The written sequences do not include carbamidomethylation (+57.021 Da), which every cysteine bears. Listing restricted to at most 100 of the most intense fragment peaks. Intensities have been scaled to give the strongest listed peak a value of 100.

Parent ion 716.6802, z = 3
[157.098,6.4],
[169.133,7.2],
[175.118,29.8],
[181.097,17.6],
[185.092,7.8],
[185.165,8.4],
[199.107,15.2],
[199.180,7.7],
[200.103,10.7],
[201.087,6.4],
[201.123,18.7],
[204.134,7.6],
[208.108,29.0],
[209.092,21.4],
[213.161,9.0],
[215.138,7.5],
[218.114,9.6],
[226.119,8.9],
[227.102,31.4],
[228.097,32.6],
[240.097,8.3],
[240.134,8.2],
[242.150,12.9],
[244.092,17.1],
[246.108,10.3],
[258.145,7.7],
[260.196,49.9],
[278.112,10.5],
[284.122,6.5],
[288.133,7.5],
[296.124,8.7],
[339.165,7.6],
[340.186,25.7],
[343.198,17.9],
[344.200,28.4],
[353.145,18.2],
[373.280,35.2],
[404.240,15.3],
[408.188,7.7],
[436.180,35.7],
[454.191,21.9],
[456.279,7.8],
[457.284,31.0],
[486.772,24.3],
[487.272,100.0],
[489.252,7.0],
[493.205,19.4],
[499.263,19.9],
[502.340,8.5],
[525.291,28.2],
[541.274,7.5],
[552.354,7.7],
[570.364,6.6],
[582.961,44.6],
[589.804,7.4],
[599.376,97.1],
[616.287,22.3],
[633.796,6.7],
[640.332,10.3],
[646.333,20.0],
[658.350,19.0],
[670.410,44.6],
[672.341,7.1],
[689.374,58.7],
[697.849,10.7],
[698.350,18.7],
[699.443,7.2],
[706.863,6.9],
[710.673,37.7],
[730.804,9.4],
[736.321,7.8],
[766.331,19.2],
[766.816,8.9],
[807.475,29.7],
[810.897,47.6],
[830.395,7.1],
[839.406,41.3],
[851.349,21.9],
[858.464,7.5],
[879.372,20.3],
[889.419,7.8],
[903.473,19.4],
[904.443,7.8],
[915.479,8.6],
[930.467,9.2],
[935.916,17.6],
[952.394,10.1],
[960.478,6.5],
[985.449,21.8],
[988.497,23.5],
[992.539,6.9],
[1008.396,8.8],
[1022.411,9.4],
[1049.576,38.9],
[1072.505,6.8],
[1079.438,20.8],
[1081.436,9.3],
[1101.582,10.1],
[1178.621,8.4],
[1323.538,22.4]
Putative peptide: QPSGTGPEDTEGGQHAPELLK
Probability correct: 99%
Precursor error: +2.6 ppm | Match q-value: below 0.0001 | Order taken from the database: Q1-P2, S3-T5, P7-E8, G12-Q14, P17-E18, L20-K21
Peak identities: 260.196 y2, 373.280 y3, 599.376 y5, 670.410 y6, 807.475 y7, 404.240 y7^2, 1049.576 y10, 525.291 y10^2, 1178.621 y11, 589.804 y11^2, 640.332 y12^2, 697.849 y13^2, 810.897 y15^2, 839.406 y16^2, 226.119 b2, 830.395 y16-18^2, 208.108 b2-18, 209.092 b2-17, 296.124 b3-17, 353.145 b4-17, 454.191 b5-17, 736.321 b8-18, 851.349 b9-18, 952.394 b10-18, 1081.436 b11-18, 1323.538 b14-18, 730.804 b15-18^2, 766.331 b16-18^2, 766.816 b16-17^2, 879.372 b18-18^2, 935.916 b19-18^2, 710.673 prec-18^3, 157.098 int(PS-28), 185.092 int(PS), 199.107 int(PE-28), 227.102 int(PE), 228.097 int(SGT-18), 244.092 int(EGG), 246.108 int(SGT), 284.122 int(GPE), 340.186 int(PEL)

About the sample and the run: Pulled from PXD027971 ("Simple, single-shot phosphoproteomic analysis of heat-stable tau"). Species in the dataset: Macaca mulatta and Rattus norvegicus. Conditions of this sample: material: dorsolateral prefrontal cortex; time: 19.5 years of age; age group: aged, low tau phosphorylation; extract: heat-stable fraction, total lysate (unenriched). Digestion of the proteins employed trypsin. Spectra from Q Exactive.